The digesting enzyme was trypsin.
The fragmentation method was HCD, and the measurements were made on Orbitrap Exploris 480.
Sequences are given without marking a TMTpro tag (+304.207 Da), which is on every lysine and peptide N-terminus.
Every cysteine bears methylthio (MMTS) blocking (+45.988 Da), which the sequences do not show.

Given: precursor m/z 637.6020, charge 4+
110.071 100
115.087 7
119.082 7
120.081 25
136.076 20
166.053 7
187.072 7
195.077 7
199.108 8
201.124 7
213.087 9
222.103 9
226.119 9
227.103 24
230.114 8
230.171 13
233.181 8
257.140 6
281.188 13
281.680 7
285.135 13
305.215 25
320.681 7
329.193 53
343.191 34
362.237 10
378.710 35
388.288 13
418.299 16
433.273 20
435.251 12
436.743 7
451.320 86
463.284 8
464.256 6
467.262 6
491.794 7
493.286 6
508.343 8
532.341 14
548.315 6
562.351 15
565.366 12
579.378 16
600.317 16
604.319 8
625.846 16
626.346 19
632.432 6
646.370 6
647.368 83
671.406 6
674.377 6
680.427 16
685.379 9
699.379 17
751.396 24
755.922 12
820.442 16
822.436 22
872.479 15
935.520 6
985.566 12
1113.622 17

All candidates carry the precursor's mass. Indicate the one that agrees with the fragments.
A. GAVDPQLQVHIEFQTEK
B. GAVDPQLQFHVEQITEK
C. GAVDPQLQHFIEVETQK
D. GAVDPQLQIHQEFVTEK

Result: C, GAVDPQLQHFIEVETQK. The b and y ion matches total 8 for A, 9 for B, 14 for C and 8 for D.

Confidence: 99%
Peak identities: 110.071 (immonium H), 120.081 (immonium F), 213.087 (DP internal), 226.119 (PQ internal), 230.114 (TQ internal), 257.140 (HF-CO internal), 281.680 (y2-NH3++), 285.135 (HF internal), 305.215 (whole tag), 362.237 (b1), 433.273 (b2), 451.320 (y1), 467.262 (PQLQ internal), 532.341 (b3), 562.351 (y2-NH3), 579.378 (y2), 604.319 (PQLQH internal), 625.846 (b9++), 626.346 (b9++ isotope), 647.368 (b4), 680.427 (y3), 699.379 (b10++), 755.922 (b11++), 820.442 (b12++), 872.479 (b6), 985.566 (b7), 1113.622 (b8)